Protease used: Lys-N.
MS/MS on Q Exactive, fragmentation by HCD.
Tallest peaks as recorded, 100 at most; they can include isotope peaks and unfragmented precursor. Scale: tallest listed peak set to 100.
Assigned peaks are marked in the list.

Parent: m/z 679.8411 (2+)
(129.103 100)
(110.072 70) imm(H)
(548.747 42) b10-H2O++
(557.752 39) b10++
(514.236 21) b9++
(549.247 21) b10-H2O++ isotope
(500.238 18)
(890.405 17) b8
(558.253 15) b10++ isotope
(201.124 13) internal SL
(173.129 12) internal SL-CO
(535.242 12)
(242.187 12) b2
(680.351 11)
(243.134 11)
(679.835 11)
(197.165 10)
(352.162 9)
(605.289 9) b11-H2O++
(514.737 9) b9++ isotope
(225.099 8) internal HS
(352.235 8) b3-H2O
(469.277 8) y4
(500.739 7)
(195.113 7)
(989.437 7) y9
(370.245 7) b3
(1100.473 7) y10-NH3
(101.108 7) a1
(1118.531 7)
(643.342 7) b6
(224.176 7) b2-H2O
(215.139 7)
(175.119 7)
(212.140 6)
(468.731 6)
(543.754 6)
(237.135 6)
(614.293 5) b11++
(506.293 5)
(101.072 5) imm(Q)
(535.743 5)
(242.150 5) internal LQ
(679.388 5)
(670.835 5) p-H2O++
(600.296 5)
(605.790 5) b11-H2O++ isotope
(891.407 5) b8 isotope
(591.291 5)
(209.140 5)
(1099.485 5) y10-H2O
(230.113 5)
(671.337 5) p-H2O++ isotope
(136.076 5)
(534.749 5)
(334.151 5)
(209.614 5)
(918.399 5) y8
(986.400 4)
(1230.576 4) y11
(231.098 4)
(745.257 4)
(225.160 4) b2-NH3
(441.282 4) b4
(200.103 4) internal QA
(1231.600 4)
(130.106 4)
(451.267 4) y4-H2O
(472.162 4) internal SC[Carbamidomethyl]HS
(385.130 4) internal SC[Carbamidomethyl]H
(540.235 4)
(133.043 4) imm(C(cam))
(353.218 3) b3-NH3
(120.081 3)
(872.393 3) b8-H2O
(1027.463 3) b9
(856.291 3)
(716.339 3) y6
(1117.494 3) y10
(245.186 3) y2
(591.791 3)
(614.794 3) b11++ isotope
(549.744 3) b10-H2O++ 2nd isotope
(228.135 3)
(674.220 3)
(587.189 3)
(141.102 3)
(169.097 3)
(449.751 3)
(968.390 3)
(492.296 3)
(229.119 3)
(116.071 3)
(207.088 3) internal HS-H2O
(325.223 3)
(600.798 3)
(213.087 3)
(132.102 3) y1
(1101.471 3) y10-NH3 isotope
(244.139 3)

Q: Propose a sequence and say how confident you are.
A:
  KLQASDSC[Carbamidomethyl]HSLL (confidence 99%)

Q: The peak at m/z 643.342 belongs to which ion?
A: Peak at m/z 643.342, assigned b6: the first 6 residues (KLQASD), charge 1+.

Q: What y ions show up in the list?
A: y1, y2, y4, y6, y8, y9, y10 and y11.

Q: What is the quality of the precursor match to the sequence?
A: The calculated m/z comes out at 679.8403, for an error of +1.2 ppm.

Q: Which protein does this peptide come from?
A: Reverse transcriptase domain-containing protein (A0A1I8I7C3), residues 1003 to 1014; it is shared, with other genes numbering 5.